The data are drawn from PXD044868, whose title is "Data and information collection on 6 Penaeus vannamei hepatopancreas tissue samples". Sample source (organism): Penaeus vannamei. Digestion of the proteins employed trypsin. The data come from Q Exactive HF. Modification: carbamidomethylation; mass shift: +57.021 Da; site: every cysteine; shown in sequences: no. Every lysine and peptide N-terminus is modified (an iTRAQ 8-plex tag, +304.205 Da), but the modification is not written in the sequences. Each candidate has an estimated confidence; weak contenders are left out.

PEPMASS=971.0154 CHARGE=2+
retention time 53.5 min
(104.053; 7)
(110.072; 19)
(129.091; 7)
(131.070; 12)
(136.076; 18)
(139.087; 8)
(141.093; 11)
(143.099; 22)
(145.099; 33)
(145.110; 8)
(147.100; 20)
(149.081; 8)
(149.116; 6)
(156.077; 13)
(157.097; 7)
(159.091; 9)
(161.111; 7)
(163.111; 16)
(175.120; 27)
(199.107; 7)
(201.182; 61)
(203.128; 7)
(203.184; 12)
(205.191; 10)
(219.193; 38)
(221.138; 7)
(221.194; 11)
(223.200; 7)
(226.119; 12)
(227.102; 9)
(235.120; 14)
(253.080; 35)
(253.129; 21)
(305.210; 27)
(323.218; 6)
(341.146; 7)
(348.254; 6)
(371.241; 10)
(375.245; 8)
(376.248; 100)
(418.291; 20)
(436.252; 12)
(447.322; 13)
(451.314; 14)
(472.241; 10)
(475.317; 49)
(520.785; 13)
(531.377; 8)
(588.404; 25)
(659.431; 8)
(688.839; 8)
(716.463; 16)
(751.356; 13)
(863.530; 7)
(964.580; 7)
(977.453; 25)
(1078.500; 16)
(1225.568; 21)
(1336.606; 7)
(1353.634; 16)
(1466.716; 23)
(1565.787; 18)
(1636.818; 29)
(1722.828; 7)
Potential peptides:
- AVLQFTPESWTAMR - near certain
Mods: only the fixed ones
Molecular formula: C81[13C]7H137N22[15N]O24S
Theoretical neutral mass: 1940.0133 Da
Mass error: +1.5 ppm
Intensity explained: 38%
Cleavages seen: 8 of 13
Observed mass: 1940.016 Da
Peak identities: M immonium (104.053) | W immonium (159.091) | y1 (175.120) | a1 (348.254) | b1 (376.248) | a2 (447.322) | b2 (475.317) | b3 (588.404) | b4 (716.463) | y6 (751.356) | b5 (863.530) | b6 (964.580) | y8 (977.453) | y9 (1078.500) | y10 (1225.568) | y11-NH3 (1336.606) | y11 (1353.634) | y12 (1466.716) | y13 (1565.787)